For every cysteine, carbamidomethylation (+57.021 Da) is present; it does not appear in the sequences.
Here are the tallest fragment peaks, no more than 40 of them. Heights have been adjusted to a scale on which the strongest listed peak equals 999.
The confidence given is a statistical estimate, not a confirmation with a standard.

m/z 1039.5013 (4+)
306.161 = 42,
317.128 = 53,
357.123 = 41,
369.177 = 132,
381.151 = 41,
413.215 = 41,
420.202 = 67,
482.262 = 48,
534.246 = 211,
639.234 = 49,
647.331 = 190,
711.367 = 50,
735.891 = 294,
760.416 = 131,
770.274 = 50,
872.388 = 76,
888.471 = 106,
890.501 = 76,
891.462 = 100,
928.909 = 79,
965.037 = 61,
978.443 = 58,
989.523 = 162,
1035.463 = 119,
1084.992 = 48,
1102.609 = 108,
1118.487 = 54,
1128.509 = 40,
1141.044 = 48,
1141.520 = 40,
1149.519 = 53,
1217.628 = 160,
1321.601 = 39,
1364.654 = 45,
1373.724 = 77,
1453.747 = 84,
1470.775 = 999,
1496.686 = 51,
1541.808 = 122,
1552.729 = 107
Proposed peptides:
1) NHEEEMKDLR(cit)NVSTGDVNVEMNAAPGVDLTQLLNNMR (prob. 45%)
2) NHEEEMKDLRN(deam)VSTGDVNVEMNAAPGVDLTQLLNNMR (prob. 40%)
These differ only in where the modification sits.
Source protein: Keratin, type I cytoskeletal 10 (KRT10, P13645)
Protein positions: 286-322
Precursor neutral mass: 4153.976 Da
Assignments, assuming the first: 306.161 -> y2 +MR, 420.202 -> y3 +N, 534.246 -> y4 +N, 647.331 -> y5 +L, 760.416 -> y6 +L, 888.471 -> y7 +Q, 989.523 -> y8 +T, 1102.609 -> y9 +L, 1217.628 -> y10 +D, 1373.724 -> y12 +GV, 1470.775 -> y13 +P, 735.891 -> y13^2, 1541.808 -> y14 +A, 381.151 -> b3 +NHE, 639.234 -> b5 +EE, 770.274 -> b6 +M, 1496.686 -> b12, 928.909 -> b16^2, 978.443 -> b17^2 +V, 1035.463 -> b18^2 +N, 1084.992 -> b19^2 +V, 1149.519 -> b20^2 +E, 1453.747 -> y13-NH3, 317.128 -> internal MNA, 369.177 -> internal PGVD, 482.262 -> internal PGVDL

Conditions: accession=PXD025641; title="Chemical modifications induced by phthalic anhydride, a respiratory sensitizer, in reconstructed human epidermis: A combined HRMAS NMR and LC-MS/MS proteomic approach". The sample originates from Homo sapiens. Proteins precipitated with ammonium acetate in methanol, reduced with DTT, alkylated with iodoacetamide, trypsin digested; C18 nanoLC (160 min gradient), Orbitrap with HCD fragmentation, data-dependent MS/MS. The sample was digested using trypsin. Spectrometer: Q Exactive HF.